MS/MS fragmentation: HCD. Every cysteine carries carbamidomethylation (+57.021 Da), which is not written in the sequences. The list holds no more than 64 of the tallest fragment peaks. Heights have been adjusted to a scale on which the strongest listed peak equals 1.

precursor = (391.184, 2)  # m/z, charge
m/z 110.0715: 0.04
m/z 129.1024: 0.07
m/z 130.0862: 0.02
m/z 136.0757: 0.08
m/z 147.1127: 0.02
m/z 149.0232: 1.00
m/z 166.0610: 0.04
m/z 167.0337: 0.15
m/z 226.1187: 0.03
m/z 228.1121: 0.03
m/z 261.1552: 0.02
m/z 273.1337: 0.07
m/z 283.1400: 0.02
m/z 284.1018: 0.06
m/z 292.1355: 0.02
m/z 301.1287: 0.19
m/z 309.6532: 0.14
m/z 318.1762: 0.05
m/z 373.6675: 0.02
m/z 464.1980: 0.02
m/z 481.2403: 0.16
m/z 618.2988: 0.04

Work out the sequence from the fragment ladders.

The precursor appears at m/z 391.184 with charge 2+; its neutral mass is 780.353 Da.

We read the y series from the C-terminus, starting from water plus a proton (19.018):
y1 147.1127: +128.0949 = K
y2 261.1552: +114.0425 = N
y3 318.1762: +57.0210 = G
y4 481.2403: +163.0641 = Y
y5 618.2988: +137.0585 = H
Subtract the last y ion from the whole peptide (MH+): 163.06 = Y

The sequence assigned to this spectrum is YHYGNK, and its computed mass is 780.355 Da.

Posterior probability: 99%
Assigned peaks: 301.13 (b2), 481.24 (y4), 309.65 (y5++), 136.08 (imm(Y)), 129.10 (y1-H2O), 273.13 (a2), 318.18 (y3), 110.07 (imm(H)), 618.30 (y5), 130.09 (y1-NH3), 147.11 (y1), 261.16 (y2)